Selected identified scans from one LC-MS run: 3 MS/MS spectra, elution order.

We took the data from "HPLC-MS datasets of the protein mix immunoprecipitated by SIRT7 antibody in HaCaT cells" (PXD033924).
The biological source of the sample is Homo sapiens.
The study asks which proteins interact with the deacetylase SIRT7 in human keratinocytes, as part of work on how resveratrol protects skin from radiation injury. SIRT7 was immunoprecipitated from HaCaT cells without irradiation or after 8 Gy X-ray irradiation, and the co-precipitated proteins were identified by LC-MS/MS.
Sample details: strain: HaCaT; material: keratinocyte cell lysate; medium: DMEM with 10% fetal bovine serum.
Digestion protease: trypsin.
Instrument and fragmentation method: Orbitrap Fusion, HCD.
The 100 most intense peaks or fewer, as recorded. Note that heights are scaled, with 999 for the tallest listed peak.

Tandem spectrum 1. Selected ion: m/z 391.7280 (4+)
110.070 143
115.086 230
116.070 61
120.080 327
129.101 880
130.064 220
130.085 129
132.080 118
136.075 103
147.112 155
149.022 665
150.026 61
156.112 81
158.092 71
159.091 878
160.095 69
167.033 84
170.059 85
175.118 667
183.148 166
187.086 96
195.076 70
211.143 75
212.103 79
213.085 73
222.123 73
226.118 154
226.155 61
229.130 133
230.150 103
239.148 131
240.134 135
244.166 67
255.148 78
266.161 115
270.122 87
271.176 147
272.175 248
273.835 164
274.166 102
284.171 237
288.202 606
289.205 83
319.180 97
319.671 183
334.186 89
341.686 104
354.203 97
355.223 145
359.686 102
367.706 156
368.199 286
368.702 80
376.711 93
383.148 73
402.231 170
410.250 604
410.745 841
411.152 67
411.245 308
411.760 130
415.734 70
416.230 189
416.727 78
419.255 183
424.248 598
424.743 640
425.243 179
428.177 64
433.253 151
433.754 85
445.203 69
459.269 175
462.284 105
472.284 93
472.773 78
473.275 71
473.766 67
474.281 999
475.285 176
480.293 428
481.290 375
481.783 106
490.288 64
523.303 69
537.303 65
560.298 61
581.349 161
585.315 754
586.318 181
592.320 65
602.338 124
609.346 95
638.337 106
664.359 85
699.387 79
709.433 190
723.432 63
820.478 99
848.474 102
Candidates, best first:
1) QKQNRPIPQWIR, probability 99%
Error: +2.2 ppm | Bonds covered: 6 of 11 | Residues the ladder does not order: Q1-P6
Assigned peaks: y1 175.12, y2 288.20, y3 474.28, y4 602.34, y5 699.39, b6^2 376.71, b7^2 433.25, b8^2 481.78, y1-NH3 158.09, y2-NH3 271.18, y3-NH3^2 229.13, y4-NH3 585.32, y5-NH3^2 341.69, b2-H2O 239.15, b2-NH3 240.13, b2-H2O^2 120.08, b5-NH3 638.34, b5-H2O^2 319.18, b5-NH3^2 319.67, b6-H2O^2 367.71, b7-NH3 848.47, b7-H2O^2 424.25, b7-NH3^2 424.74, b8-H2O^2 472.77, PI-CO internal 183.15, PI internal 211.14, PQ internal 226.12, NRPI internal 481.29, immonium W 159.09, immonium W iso1 160.10, y2 iso1 289.21, b7-NH3^2 iso1 425.24, b7^2 iso1 433.75, b8-H2O^2 iso1 473.28, y3 iso1 475.29, y4-NH3 iso1 586.32

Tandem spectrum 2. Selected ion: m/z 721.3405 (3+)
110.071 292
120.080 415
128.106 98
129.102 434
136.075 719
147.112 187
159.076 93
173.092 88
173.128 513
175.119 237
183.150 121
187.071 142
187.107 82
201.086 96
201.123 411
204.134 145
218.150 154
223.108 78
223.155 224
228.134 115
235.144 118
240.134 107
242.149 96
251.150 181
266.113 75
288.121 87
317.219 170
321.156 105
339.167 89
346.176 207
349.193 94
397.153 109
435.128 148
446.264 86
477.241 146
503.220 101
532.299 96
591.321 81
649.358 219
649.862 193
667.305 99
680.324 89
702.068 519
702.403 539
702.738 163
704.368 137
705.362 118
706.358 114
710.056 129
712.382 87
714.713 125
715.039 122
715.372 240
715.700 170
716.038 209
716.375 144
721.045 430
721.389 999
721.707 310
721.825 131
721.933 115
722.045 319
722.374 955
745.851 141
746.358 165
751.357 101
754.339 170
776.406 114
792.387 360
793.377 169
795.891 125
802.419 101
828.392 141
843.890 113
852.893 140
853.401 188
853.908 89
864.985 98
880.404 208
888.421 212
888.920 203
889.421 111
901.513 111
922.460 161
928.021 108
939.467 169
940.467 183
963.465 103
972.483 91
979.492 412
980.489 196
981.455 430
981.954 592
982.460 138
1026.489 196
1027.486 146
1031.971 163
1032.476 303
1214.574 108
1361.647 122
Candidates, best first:
1) VTGEADVEFATHEDAVAAMAK, probability 98%
Error: -0.0 ppm | Bonds covered: 11 of 20 | Species: Homo sapiens | Residues the ladder does not order: G3-E4, D6-V7, A10-E13, D14-A18
Assigned peaks: y1 147.11, y2 218.15, y3 349.19, y8 776.41, y12 1214.57, y13 1361.65, y14^2 745.85, y16^2 852.89, y17^2 888.42, y19^2 981.46, y20^2 1031.97, b2 201.12, y1-H2O 129.10, y16-H2O^2 843.89, b3-H2O 240.13, a2 173.13, AVA internal 242.15, immonium H 110.07, immonium F 120.08, y14^2 iso1 746.36, y16^2 iso1 853.40, y16^2 iso2 853.91, y17^2 iso1 888.92, y17^2 iso2 889.42, y19^2 iso1 981.95, y19^2 iso2 982.46, y20^2 iso1 1032.48

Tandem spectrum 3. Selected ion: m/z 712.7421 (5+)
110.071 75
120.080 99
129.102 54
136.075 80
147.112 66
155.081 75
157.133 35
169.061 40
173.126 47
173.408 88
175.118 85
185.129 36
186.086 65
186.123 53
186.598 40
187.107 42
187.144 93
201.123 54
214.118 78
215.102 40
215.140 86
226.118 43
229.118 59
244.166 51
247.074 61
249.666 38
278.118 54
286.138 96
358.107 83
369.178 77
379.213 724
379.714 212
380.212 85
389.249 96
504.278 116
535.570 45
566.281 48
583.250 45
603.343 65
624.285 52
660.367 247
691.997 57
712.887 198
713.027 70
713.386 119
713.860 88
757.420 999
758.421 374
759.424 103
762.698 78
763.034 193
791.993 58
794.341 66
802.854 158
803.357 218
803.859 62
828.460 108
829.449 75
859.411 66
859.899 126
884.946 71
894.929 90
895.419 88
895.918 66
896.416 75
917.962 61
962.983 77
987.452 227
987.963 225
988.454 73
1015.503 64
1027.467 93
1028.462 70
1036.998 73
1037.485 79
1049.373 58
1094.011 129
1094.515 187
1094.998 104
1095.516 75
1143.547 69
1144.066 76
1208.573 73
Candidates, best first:
1) KNHEEEMKEFSSQLAGQVNVEMDAAPGVDLTR, probability 90%
Error: +0.6 ppm | Bonds covered: 13 of 31 | Species: Homo sapiens | Residues the ladder does not order: K1-Q13, L14-A15, G16-Q17, E21-A24, L30-T31
Assigned peaks: y1 175.12, y3 389.25, y4 504.28, y5 603.34, y6 660.37, y7 757.42, y7^2 379.21, y8 828.46, b13^2 802.85, b13^3 535.57, b15^2 894.93, b17^2 987.45, b18^2 1037.00, b19^2 1094.01, b20^2 1143.55, b20^3 762.70, y3-H2O^2 186.12, b2-NH3 226.12, b13-NH3^2 794.34, PG internal 155.08, LA-CO internal 157.13, LA internal 185.13, GQ internal 186.09, VD-CO internal 187.11, LT-CO internal 187.14, VE-CO internal 201.12, VN internal 214.12, VD internal 215.10, LT internal 215.14, VE internal 229.12, MD internal 247.07, PGVD internal 369.18, immonium H 110.07, immonium F 120.08, y7^2 iso1 379.71, y7^2 iso2 380.21, y7 iso1 758.42, y7 iso2 759.42, b20^3 iso1 763.03, b13^2 iso1 803.36, b13^2 iso2 803.86, b19^2 iso1 1094.52